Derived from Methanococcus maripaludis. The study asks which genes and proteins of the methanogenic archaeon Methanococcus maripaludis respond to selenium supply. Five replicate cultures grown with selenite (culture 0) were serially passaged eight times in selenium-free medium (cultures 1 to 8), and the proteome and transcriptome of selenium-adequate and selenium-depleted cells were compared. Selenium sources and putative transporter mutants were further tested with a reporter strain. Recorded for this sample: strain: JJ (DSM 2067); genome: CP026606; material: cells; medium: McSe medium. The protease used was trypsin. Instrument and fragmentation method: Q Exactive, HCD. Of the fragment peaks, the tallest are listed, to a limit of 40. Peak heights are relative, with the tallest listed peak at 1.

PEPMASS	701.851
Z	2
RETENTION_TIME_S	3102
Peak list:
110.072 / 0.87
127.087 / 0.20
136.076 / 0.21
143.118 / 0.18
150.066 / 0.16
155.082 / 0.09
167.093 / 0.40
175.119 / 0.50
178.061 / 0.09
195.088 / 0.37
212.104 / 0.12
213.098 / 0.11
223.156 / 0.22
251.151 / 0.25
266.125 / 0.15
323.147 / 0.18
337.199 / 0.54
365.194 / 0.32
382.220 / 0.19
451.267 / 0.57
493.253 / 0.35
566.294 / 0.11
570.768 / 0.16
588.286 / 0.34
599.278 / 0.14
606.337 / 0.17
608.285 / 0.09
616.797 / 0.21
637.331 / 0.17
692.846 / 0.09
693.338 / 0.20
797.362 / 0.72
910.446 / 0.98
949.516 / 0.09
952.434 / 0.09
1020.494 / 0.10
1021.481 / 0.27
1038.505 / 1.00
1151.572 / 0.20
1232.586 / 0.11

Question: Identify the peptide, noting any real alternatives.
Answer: GLGHQIC(+57.02)ADYLR
Certainty: 0.99

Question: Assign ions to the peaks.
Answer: Imm-H at 110.072 | Imm-Y at 136.076 | a2 at 143.118 | int(GH-CO) at 167.093 | y1 at 175.119 | int(GH) at 195.088 | int(HQ) at 266.125 | int(GHQ) at 323.147 | a4 at 337.199 | b4 at 365.194 | y3 at 451.267 | b5 at 493.253 | y4 at 566.294 | y9++ at 588.286 | b6 at 606.337 | y10-NH3++ at 608.285 | y10++ at 616.797 | y5 at 637.331 | parent-H2O++ at 692.846 | parent-NH3++ at 693.338 | y6 at 797.362 | y7 at 910.446 | b9 at 952.434 | y8-H2O at 1020.494 | y8-NH3 at 1021.481 | y8 at 1038.505 | y10 at 1232.586

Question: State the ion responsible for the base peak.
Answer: At m/z 1038.505 the ion is y8, which denotes the last 8 residues (QICADYLR), charge 1+.